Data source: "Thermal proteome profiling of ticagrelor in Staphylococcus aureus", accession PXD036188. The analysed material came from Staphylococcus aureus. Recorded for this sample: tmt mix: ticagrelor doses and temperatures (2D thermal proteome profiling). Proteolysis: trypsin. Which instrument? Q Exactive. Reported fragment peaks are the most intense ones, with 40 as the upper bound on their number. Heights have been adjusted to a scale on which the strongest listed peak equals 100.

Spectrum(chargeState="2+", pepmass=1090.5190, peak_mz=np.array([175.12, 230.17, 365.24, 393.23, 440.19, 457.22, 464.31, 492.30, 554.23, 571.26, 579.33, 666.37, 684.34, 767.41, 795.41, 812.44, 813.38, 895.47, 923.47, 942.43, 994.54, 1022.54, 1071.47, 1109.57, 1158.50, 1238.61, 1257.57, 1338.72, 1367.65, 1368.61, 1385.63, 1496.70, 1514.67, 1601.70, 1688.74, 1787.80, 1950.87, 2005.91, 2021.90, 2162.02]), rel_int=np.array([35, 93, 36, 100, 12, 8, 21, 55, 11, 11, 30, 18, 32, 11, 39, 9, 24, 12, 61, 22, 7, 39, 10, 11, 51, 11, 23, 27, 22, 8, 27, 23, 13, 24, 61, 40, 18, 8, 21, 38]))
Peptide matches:
1) [TMT6plex]-YVSSEQVSEEEINH[Oxidation]ER - 0.75
What each peak is:
175.12  y1
230.17  whole tag
365.24  a1
393.23  b1
440.19  y3-NH3
457.22  y3
464.31  a2
492.30  b2
554.23  y4-NH3
571.26  y4
579.33  b3
666.37  b4
684.34  y5
767.41  a5
795.41  b5
813.38  y6
895.47  a6
923.47  b6
942.43  y7
994.54  a7
1022.54  b7
1071.47  y8
1109.57  b8
1158.50  y9
1238.61  b9
1257.57  y10
1367.65  b10
1368.61  y11-NH3
1385.63  y11
1496.70  b11
1514.67  y12
1601.70  y13
1688.74  y14
1787.80  y15
2005.91  b15